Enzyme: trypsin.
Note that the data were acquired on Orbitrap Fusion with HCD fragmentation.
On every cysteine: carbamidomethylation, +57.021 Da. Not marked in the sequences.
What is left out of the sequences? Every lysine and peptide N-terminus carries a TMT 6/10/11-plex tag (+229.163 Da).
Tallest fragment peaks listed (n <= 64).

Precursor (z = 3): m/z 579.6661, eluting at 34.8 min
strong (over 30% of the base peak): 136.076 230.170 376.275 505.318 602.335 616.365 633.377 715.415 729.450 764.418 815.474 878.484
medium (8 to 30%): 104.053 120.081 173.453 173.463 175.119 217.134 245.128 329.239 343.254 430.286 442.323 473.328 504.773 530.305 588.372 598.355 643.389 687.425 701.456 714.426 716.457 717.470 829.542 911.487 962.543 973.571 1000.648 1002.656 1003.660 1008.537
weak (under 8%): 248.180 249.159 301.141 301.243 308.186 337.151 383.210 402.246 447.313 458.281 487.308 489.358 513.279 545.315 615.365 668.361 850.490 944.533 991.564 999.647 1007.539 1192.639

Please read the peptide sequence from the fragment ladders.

Neutral precursor mass: 1735.976 Da, from m/z 579.6661 at charge 3+.

In the y series, reading runs from the C-terminus and begins at water plus a proton (19.018):
y1 376.275: +357.257 = K(+229.16)
y2 505.318: +129.043 = E
y3 633.377: +128.059 = Q
y4 764.418: +131.041 = M
y5 911.487: +147.069 = F
y6 1008.537: +97.050 = P
Remaining mass between the last y ion and MH+: 728.45 = a stretch of undetermined residues

The b series is read from the N-terminus and starts from a proton (1.007):
b1 343.254: +342.247 = L/I with the terminal +229.16
b2 430.286: +87.032 = S
b3 616.365: +186.079 = W
b4 729.450: +113.085 = L/I
b6 973.571: +244.121 = maybe F + P, or L/I + M; order not shown

Peptide matched to the spectrum: ISWIPFMQEK, computed mass 1735.974 Da. The steps do not tell L from I, so the letters chosen there are not shown by the ladders.

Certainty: 99%
What each peak is: 376.275 [y1] | 505.318 [y2] | 633.377 [y3] | 764.418 [y4] | 911.487 [y5] | 1008.537 [y6] | 504.773 [y6(2+)] | 343.254 [b1] | 430.286 [b2] | 616.365 [b3] | 729.450 [b4] | 973.571 [b6] | 487.308 [y2-18] | 615.365 [y3-18] | 308.186 [y3-18(2+)] | 598.355 [b3-18] | 588.372 [a3] | 701.456 [a4] | 217.134 [internal PF-28] | 245.128 [internal PF] | 104.053 [M immonium] | 120.081 [F immonium] | 230.170 [whole tag]